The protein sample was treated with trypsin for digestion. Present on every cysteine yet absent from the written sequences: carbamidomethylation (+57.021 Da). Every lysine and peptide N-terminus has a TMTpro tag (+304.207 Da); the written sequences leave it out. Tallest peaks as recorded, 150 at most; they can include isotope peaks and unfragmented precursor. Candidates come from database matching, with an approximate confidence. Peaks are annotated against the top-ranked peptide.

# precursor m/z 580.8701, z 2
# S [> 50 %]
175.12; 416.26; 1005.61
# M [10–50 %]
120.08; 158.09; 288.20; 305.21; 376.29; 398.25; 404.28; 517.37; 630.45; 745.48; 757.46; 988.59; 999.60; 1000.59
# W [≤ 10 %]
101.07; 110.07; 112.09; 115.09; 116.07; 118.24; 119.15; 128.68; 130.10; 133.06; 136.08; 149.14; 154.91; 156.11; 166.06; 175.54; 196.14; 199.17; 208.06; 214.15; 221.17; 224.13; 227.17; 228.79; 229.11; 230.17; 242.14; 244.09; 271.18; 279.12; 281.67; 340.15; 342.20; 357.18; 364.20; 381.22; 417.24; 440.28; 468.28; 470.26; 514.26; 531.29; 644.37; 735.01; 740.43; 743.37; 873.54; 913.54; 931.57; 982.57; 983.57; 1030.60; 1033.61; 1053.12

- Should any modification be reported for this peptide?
  No, none to report.

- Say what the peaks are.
  immonium Q at 101.07, immonium R-NH3 at 112.09, y_1-NH3 at 158.09, y_1 at 175.12, int. DQ at 244.09, y_2-NH3 at 271.18, y_2 at 288.20, cleaved tag at 305.21, int. LLD at 342.20, int. LDQ at 357.18, a_1 at 376.29, y_3-H2O at 398.25, b_1 at 404.28, y_3 at 416.26, int. LLDQ at 470.26, y_4-NH3 at 514.26, b_2 at 517.37, y_4 at 531.29, b_3 at 630.45, y_5 at 644.37, y_6-NH3 at 740.43, b_4 at 745.48, y_6 at 757.46, b_5 at 873.54

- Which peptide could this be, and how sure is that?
  VLLDQLR - 99%

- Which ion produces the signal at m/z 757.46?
  The peak at m/z 757.46 belongs to y_6, i.e. the last 6 residues (LLDQLR), charge 1+.